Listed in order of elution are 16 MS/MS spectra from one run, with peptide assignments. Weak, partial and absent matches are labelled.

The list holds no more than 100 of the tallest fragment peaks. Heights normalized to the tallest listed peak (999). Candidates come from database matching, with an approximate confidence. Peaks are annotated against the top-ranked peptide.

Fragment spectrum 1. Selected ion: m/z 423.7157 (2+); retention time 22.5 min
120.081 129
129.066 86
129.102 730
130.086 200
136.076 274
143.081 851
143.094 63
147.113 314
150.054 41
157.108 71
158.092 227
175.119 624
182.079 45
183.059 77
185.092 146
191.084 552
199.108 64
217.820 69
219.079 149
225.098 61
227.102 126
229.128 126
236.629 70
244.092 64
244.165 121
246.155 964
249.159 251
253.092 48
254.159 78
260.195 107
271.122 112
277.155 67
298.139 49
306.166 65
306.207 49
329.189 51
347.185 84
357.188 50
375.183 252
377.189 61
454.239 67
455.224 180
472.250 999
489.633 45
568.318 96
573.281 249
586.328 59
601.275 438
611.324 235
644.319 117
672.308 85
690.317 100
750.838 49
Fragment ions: y1+ +R = 175.119 | y2+ +A = 246.155 | y4+ +PE = 472.250 | y4++ = 236.629 | b2+ +SM = 219.079 | b3+ +R = 375.183 | b5+ +PE = 601.275 | b6+ +A = 672.308 | y1-H2O+ = 157.108 | y1-NH3+ = 158.092 | y2-NH3+ = 229.128 | y3-H2O+ = 357.188 | y4-H2O+ = 454.239 | y4-NH3+ = 455.224 | y5-NH3+ = 611.324 | y5-NH3++ = 306.166 | a2+ = 191.084 | a3+ = 347.185 | a5+ = 573.281 | a6+ = 644.319 | int(PE-CO) = 199.108 | int(PE) = 227.102 | int(RP) = 254.159 | int(PEA) = 298.139
Candidates, best first: {"SMRPEAR": 0.85}
Observed mass: 845.417 Da | Order not shown by the fragments: S1-M2, P4-E5

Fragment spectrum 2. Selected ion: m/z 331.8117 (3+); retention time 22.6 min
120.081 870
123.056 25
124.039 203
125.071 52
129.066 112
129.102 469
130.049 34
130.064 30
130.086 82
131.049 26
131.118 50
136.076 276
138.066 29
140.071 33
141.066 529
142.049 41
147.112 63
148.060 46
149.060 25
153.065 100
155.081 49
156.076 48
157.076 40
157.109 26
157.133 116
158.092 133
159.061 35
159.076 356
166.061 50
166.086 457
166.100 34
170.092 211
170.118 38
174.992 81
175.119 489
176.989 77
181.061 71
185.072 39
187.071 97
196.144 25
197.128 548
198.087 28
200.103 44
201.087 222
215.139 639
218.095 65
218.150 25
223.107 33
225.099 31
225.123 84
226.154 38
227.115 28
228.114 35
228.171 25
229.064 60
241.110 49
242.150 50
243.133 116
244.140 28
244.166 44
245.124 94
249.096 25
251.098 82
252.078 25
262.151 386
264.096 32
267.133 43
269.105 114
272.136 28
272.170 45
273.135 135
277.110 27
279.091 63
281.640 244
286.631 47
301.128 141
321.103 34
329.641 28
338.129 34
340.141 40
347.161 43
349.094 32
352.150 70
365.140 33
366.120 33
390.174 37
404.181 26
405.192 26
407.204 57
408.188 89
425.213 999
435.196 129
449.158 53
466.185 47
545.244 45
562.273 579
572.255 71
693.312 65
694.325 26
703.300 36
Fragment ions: y1+ +R = 175.119 | y2+ +S = 262.151 | y3+ +Y = 425.213 | y4+ +H = 562.273 | y4++ = 281.640 | y5+ +M = 693.312 | y5++ = 347.161 | y6++ +N = 404.181 | b2+ +GE = 187.071 | y1-H2O+ = 157.109 | y1-NH3+ = 158.092 | y2-H2O+ = 244.140 | y2-NH3+ = 245.124 | y3-H2O+ = 407.204 | y3-NH3+ = 408.188 | y4-NH3+ = 545.244 | a2+ = 159.076 | immonium Y = 136.076
Candidates, best first: {"GENMHYSR": 0.99}
Observed mass: 992.413 Da | Order not shown by the fragments: G1-E2

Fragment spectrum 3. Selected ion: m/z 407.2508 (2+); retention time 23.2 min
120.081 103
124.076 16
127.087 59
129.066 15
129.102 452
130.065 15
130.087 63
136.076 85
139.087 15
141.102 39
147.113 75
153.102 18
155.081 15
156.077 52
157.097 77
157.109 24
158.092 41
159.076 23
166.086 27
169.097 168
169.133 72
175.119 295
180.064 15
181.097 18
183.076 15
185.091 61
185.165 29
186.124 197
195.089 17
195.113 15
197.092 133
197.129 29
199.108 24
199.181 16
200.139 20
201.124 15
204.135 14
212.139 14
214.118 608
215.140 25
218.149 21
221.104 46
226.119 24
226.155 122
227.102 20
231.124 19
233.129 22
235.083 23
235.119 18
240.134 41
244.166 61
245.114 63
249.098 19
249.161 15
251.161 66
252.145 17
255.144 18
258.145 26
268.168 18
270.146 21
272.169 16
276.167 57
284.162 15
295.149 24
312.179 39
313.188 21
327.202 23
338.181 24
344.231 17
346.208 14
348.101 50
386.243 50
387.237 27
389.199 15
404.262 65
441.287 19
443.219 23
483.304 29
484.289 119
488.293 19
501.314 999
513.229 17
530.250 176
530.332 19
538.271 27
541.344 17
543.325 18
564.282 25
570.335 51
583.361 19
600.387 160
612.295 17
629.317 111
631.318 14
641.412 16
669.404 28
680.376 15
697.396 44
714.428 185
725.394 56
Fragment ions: y1+ +R = 175.119 | y2+ +T = 276.167 | y3+ +K = 404.262 | y4+ +P = 501.314 | y4++ = 251.161 | y5+ +V = 600.387 | y6+ +N = 714.428 | b2+ +VN = 214.118 | b3+ +V = 313.188 | y1-H2O+ = 157.109 | y1-NH3+ = 158.092 | y3-NH3+ = 387.237 | y4-H2O+ = 483.304 | y4-NH3+ = 484.289 | y5-NH3+ = 583.361 | y6-NH3+ = 697.396 | b2-NH3+ = 197.092 | a2+ = 186.124 | int(VP-CO) = 169.133 | int(VP) = 197.129 | int(PK) = 226.155 | int(PKT) = 327.202
Candidates, best first: {"VNVPKTR": 0.99}
Observed mass: 812.487 Da | Order not shown by the fragments: none

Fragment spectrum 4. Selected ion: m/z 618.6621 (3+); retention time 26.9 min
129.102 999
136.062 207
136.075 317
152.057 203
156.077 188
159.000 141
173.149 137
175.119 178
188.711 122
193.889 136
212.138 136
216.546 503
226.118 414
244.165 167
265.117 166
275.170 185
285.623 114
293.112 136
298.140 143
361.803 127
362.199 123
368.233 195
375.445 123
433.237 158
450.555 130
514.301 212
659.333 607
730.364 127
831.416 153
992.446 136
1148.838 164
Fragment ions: y3+ +GAK = 275.170 | y4+ +S = 362.199 | y5+ +A = 433.237 | y7+ +PE = 659.333 | y8+ +A = 730.364 | y9+ +T = 831.416 | b5+ = 514.301 | y1-H2O+ = 129.102 | b4-H2O+ = 368.233 | int(APE) = 298.140
Candidates, best first: {"GTKVQPQVGQTAPEASGAK": 0.90}
Observed mass: 1852.964 Da | Order not shown by the fragments: G1-Q5, P6-Q10, P13-E14, G17-K19

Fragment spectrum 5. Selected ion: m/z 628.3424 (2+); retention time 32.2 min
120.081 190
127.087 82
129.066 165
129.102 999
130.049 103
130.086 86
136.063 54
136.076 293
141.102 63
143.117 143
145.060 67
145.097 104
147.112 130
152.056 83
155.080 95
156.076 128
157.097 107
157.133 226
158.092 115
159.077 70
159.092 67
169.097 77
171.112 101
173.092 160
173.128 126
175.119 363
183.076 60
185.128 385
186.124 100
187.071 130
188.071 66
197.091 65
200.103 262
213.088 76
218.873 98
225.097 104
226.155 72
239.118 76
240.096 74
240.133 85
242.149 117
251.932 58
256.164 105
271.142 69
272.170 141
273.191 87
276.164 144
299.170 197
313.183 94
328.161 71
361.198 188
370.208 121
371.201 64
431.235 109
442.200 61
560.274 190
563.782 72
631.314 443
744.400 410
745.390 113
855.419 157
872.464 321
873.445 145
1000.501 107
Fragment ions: y1+ +R = 175.119 | y3+ +QQ = 431.235 | y4+ +E = 560.274 | y5+ +A = 631.314 | y6+ +L = 744.400 | y7+ +Q = 872.464 | y8+ +Q = 1000.501 | b2+ +LA = 185.128 | b3+ +A = 256.164 | y1-NH3+ = 158.092 | y7-NH3+ = 855.419 | a2+ = 157.133 | int(QLA) = 313.183 | int(AQQ) = 328.161 | int(QQL) = 370.208
Candidates, best first: {"LAAQQLAEQQR": 0.99}
Observed mass: 1254.670 Da | Order not shown by the fragments: L1-A2

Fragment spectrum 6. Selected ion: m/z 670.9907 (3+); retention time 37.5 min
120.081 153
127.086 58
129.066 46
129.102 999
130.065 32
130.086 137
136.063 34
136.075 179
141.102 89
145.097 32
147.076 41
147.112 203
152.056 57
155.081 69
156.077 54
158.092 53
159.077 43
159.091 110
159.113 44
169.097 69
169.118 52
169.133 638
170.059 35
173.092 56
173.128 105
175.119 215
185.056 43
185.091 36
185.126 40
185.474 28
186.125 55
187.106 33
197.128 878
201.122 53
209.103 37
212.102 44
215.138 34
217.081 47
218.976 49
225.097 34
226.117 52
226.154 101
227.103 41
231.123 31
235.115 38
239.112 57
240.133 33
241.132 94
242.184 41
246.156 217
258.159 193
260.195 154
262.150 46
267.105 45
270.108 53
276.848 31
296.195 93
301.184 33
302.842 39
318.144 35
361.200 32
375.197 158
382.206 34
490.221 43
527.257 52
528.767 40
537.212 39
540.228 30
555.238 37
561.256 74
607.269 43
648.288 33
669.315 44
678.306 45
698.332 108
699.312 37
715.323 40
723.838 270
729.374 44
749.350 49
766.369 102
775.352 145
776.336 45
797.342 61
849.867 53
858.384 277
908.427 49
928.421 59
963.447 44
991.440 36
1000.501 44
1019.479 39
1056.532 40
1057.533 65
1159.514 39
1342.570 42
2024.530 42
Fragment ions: y1+ +R = 175.119 | y2+ +A = 246.156 | y3+ +E = 375.197 | y4+ +D = 490.221 | y5+ +A = 561.256 | y12++ = 723.838 | y15++ +PGD = 858.384 | b2+ +PV = 197.128 | b3+ +V = 296.195 | y1-NH3+ = 158.092 | y12-NH3++ = 715.323 | y15-NH3++ = 849.867 | a2+ = 169.133 | int(PGD) = 270.108 | int(PGDTR) = 527.257 | immonium Y = 136.075
Candidates, best first: {"PVVPGDTRQAYEHADEAR": 0.99}
Observed mass: 2009.950 Da | Order not shown by the fragments: P1-V2, P4-D6, T7-H13

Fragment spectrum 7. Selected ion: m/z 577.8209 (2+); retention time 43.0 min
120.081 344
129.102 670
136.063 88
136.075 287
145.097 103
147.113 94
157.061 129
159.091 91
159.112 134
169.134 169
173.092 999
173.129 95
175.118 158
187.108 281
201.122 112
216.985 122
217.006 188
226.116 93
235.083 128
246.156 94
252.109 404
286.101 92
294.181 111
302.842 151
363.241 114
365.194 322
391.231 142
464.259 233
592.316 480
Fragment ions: y2+ +PG = 173.092 | b2+ +NH = 252.109 | b3+ +I = 365.194 | b4+ +V = 464.259 | b5+ +Q = 592.316 | b2-NH3+ = 235.083 | int(PPV) = 294.181 | int(PPPV) = 391.231
Candidates, best first: {"NHIVQPPPVPG": 0.99}
Observed mass: 1153.627 Da | Order not shown by the fragments: N1-H2, P6-V9, P10-G11

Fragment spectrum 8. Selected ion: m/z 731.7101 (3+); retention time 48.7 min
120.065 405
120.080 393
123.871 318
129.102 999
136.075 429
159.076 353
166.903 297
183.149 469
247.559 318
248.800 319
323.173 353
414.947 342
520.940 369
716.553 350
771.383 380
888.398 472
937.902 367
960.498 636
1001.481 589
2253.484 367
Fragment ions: y1+ +T = 120.065 | b2+ +TG = 159.076 | b9+ = 888.398 | b10+ +I = 1001.481
Candidates, best first: {"TGNTVGDKDIPIQAGHELNIT": 0.60}
Observed mass: 2192.108 Da

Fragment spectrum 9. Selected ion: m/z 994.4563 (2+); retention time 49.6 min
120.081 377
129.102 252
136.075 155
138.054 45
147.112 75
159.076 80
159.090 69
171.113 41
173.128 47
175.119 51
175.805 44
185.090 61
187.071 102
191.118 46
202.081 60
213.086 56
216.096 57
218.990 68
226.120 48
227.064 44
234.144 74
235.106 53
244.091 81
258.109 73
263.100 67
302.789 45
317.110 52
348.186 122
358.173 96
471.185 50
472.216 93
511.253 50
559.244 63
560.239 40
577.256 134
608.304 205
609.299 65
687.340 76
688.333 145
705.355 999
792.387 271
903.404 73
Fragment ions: y1+ +K = 147.112 | y2+ +S = 234.144 | y3+ +N = 348.186 | y4+ +Y = 511.253 | y5+ +P = 608.304 | y6+ +P = 705.355 | y7+ +S = 792.387 | b2+ +FD = 263.100 | y1-H2O+ = 129.102 | y6-H2O+ = 687.340 | y6-NH3+ = 688.333 | a2+ = 235.106 | int(GT) = 159.076 | int(GL) = 171.113 | int(SP) = 185.090 | int(GE) = 187.071 | int(NS) = 202.081 | int(QS) = 216.096 | int(GGE) = 244.091 | int(DSGG) = 317.110 | int(PPY) = 358.173 | int(PPYN) = 472.216 | immonium F = 120.081 | immonium Y = 136.075
Candidates, best first: {"FDSGGEGTGLFQSPPYNSK": 0.90}
Observed mass: 1986.898 Da | Order not shown by the fragments: F1-D2, S3-Q12

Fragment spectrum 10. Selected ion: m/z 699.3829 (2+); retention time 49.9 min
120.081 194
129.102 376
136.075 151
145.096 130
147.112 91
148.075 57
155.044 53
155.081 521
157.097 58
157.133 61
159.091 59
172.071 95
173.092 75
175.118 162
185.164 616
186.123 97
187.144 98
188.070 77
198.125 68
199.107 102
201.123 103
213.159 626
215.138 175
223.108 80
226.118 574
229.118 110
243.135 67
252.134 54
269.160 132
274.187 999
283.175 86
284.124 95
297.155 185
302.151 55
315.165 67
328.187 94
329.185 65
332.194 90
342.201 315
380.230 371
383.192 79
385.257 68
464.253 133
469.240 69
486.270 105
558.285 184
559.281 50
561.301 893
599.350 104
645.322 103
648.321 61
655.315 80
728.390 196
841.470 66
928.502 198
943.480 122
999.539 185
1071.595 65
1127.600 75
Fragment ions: y1+ +R = 175.118 | y2+ +V = 274.187 | y4+ +PD = 486.270 | y5+ +L = 599.350 | y6+ +E = 728.390 | y7+ +L = 841.470 | y8+ +S = 928.502 | y9+ +A = 999.539 | y11+ +GA = 1127.600 | b2+ +TA = 173.092 | b6+ = 469.240 | b2-H2O+ = 155.081 | b3-H2O+ = 252.134 | a2+ = 145.096 | int(APG) = 226.118 | int(APGA) = 297.155
Candidates, best first: {"TAPGAASLELPDVR as its M+1 isotope": 0.90}
Observed mass: 1396.751 Da (M+1 peak) | Order not shown by the fragments: T1-A2, G4-A5, P11-D12

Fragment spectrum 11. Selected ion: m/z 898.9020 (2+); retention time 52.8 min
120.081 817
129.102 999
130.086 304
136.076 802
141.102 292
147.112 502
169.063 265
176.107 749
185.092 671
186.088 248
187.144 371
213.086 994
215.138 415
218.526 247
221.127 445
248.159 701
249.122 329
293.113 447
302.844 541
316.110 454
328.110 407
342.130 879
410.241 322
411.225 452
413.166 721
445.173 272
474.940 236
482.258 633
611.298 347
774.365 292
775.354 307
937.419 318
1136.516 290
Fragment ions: y1+ +K = 147.112 | y2+ +T = 248.159 | y3+ +Y = 411.225 | y4+ +A = 482.258 | y5+ +E = 611.298 | y6+ +Y = 774.365 | y7+ +Y = 937.419 | y9+ +AQ = 1136.516 | b2+ +FT = 249.122 | y1-H2O+ = 129.102 | y1-NH3+ = 130.086 | a2+ = 221.127 | int(DEA) = 316.110 | int(PDE) = 342.130 | int(PDEA) = 413.166 | immonium F = 120.081 | immonium Y = 136.076
Candidates, best first: {"FTPDEAAQYYEAYTK": 0.99}
Observed mass: 1795.789 Da | Order not shown by the fragments: F1-T2, P3-A6, A7-Q8

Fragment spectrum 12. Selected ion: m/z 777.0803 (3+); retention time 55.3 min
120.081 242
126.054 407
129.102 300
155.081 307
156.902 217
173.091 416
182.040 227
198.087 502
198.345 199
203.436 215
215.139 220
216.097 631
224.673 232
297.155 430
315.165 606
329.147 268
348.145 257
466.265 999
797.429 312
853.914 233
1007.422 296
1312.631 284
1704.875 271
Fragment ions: y2+ +PG = 173.091 | y5+ +PPV = 466.265 | y8+ +PPH = 797.429 | b2+ +NT = 216.097 | b3+ +V = 315.165 | y2-H2O+ = 155.081 | b2-H2O+ = 198.087 | b3-H2O+ = 297.155 | int(IT) = 215.139 | immonium F = 120.081
Candidates, best first: {"NTVITPPPPPFHPHPPHPPVPG": 0.60}
Observed mass: 2328.219 Da

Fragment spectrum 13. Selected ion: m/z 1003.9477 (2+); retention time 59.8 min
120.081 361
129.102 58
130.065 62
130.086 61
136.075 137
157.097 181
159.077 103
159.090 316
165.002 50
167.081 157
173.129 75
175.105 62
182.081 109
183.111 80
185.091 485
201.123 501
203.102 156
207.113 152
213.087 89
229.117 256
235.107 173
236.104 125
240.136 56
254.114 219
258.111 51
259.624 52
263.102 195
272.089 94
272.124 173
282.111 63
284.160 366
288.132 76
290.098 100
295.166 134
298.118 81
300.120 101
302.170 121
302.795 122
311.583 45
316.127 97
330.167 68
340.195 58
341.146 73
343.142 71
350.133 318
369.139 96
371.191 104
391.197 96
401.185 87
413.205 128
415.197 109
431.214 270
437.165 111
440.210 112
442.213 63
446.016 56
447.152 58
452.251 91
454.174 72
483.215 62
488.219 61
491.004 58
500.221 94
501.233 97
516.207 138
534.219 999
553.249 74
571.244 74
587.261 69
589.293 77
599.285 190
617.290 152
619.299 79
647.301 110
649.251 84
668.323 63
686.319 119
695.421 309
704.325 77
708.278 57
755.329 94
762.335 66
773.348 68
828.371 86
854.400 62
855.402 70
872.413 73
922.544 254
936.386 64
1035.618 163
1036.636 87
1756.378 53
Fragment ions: y1+ +Y = 182.081 | y2+ +I = 295.166 | y7+ = 828.371 | b2+ +TT = 203.102 | b3+ +V = 302.170 | b4+ +E = 431.214 | b5+ +W = 617.290 | b6+ +S = 704.325 | b2-H2O+ = 185.091 | b3-H2O+ = 284.160 | b4-H2O+ = 413.205 | b5-H2O+ = 599.285 | b6-H2O+ = 686.319 | b7-H2O+ = 773.348 | b8-H2O+ = 872.413 | a2+ = 175.105 | a5+ = 589.293 | int(PSS-H2O) = 254.114 | int(SSD-H2O) = 272.089 | int(PSS) = 272.124 | int(SDP-H2O) = 282.111 | int(SSD) = 290.098 | int(SDP) = 300.120 | int(TVE) = 330.167 | int(SFD) = 350.133 | int(VEW) = 415.197 | int(SSFD) = 437.165 | int(PSSFD) = 534.219 | int(PSSFDI) = 647.301 | immonium F = 120.081 | immonium Y = 136.075 | immonium W = 159.090
Candidates, best first: {"TTVEWSSVSSDPSSFDIY": 0.90}
Observed mass: 2005.881 Da | Order not shown by the fragments: S7-D11, P12-D16

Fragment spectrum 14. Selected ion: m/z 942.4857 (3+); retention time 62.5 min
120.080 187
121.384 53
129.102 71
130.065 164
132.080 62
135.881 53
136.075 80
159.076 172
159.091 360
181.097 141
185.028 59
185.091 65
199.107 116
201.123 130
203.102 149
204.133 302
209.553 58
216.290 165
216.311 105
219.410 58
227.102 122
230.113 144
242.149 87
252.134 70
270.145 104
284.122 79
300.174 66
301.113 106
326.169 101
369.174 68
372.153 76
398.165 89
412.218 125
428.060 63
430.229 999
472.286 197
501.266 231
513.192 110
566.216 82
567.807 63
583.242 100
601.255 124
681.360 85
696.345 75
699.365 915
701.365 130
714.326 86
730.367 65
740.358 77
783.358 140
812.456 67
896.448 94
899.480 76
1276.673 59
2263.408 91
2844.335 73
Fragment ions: y2+ +GK = 204.133 | y4+ +PE = 430.229 | y5+ +A = 501.266 | y7+ +PT = 699.365 | y8+ +I = 812.456 | y9+ +S = 899.480 | b2+ +SA = 159.076 | b3+ +A = 230.113 | b7+ = 601.255 | y1-H2O+ = 129.102 | y4-H2O+ = 412.218 | y7-H2O+ = 681.360 | b5-H2O+ = 398.165 | b6-NH3+ = 513.192 | b7-H2O+ = 583.242 | b9-H2O+ = 783.358 | b10-H2O+ = 896.448 | int(PT-H2O) = 181.097 | int(PT) = 199.107 | int(IS) = 201.123 | int(PE) = 227.102 | int(LQ) = 242.149 | int(PTA-H2O) = 252.134 | int(PTA) = 270.145 | int(PEG) = 284.122 | int(ADN) = 301.113 | int(AADN) = 372.153 | immonium W = 159.091
Candidates, best first: {"SAAADNAISIADLQIWSAQSIPTAPEGK": 0.90}
Observed mass: 2824.435 Da | Order not shown by the fragments: S1-A2, A4-A7, I8-Q19, P22-T23, P25-E26, G27-K28

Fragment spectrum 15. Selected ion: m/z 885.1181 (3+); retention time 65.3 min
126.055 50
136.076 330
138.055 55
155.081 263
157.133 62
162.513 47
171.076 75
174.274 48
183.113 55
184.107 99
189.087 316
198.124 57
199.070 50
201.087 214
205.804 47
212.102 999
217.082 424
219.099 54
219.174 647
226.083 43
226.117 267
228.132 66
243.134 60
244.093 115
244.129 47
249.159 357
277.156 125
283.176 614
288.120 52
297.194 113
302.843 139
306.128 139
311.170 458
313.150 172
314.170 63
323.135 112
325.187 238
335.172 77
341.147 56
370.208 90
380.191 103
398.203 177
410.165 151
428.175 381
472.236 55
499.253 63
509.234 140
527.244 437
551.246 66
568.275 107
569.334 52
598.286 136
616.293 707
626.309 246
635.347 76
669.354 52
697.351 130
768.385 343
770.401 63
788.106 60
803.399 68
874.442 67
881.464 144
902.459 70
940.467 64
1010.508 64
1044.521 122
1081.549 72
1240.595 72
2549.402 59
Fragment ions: y2+ +EA = 219.099 | y3+ +S = 306.128 | y7+ = 616.293 | y10+ +PNI = 940.467 | b2+ +YL = 277.156 | b7+ = 803.399 | b8+ +V = 902.459 | b10+ +AA = 1044.521 | y2-H2O+ = 201.087 | y3-H2O+ = 288.120 | y7-H2O+ = 598.286 | a2+ = 249.159 | int(PGG) = 212.102 | int(GVS-H2O) = 226.117 | int(GVS) = 244.129 | int(PGGV) = 311.170 | int(PQS) = 313.150 | int(DVV) = 314.170 | int(NEP-H2O) = 323.135 | int(PNI) = 325.187 | int(NEP) = 341.147 | int(PGGVS) = 398.203 | int(PQSD) = 428.175 | int(PQSDV) = 527.244 | int(PQSDVV) = 626.309 | immonium Y = 136.076
Candidates, best first: {"YLPQSDVVAAIEALNEPNIPGGVSEA": 0.90}
Observed mass: 2652.332 Da | Order not shown by the fragments: Y1-L2, P3-V7, I11-E16, P17-I19, P20-V23, E25-A26

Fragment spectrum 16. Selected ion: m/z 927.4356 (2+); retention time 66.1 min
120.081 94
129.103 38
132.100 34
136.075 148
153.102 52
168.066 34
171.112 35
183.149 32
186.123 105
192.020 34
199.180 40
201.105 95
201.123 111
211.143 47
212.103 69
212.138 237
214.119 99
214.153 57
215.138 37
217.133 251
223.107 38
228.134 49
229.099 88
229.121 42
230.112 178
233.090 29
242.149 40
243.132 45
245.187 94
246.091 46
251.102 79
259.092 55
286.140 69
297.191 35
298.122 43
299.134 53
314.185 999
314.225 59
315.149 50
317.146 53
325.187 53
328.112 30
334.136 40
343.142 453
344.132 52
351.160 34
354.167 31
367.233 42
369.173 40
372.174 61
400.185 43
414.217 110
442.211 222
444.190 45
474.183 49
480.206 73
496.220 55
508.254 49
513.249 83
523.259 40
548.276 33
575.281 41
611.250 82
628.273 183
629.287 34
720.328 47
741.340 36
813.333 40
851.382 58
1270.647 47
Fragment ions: y1+ +I = 132.100 | y2+ +L = 245.187 | b2+ +YS = 251.102 | b4+ +TQ = 480.206 | b7+ +IEE = 851.382 | b2-H2O+ = 233.090 | b3-H2O+ = 334.136 | b5-H2O+ = 575.281 | a2+ = 223.107 | immonium Y = 136.075
Candidates, best first: {"YSTQIEEMPMNVADLI": 0.75}
Observed mass: 1852.857 Da

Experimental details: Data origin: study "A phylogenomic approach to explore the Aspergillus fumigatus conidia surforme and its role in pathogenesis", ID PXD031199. Sample details: material: conidial surface peptides (trypsin shaving); medium: potato dextrose agar. The peptides come from proteins digested with trypsin. For these measurements the instrument was Q Exactive HF.